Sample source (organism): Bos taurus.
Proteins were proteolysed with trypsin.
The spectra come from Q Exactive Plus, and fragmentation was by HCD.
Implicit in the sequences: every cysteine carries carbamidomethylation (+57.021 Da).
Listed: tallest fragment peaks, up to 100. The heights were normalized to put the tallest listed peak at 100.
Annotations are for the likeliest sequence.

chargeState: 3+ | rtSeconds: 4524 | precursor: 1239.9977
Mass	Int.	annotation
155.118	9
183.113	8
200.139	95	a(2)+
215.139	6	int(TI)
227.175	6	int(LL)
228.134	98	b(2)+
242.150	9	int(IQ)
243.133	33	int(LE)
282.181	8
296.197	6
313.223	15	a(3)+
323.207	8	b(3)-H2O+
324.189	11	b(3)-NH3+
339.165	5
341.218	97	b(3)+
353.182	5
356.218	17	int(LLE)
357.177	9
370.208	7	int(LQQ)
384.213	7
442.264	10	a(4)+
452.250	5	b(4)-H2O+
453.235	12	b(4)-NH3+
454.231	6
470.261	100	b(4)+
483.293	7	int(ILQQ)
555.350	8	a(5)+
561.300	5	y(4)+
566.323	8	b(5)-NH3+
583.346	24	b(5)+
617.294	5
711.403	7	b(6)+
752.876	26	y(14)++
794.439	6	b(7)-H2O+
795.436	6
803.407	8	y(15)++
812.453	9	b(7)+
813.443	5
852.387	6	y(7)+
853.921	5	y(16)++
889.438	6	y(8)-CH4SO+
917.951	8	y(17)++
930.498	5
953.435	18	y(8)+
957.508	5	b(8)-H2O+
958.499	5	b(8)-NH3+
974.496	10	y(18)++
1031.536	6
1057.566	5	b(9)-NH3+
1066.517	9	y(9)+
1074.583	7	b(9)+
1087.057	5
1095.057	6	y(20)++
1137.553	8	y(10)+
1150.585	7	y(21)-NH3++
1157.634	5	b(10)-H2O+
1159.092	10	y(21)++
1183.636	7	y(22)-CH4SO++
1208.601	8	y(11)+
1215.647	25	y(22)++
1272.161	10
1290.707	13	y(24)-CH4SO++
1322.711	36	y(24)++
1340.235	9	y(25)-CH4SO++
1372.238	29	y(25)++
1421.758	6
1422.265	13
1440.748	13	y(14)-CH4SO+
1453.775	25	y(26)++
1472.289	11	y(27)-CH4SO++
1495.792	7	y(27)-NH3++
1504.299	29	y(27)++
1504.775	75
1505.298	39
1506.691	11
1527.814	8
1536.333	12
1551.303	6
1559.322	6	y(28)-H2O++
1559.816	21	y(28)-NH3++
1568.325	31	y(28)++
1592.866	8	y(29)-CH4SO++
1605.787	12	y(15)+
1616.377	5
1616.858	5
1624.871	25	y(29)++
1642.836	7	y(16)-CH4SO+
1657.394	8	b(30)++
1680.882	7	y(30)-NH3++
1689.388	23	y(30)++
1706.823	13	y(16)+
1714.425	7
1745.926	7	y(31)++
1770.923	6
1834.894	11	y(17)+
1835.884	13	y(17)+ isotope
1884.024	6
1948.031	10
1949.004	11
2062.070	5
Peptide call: NLLEIQTYVTILQQIIQTTPQAAAITSGM[Oxidation]REEK (confidence 99%)
Modifications: oxidation on M29
Calculated monoisotopic mass: 3716.9659 Da
Explained intensity: 78%
Bonds covered: 23 of 32
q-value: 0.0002
Source protein: Filensin (BFSP1, Q06002)
Residues: 178-210
Organism: Bos taurus
Residues whose order the peaks leave open: N1-L2, T10-I11, Q14-I15, P20-A22, S27-M29, E31-K33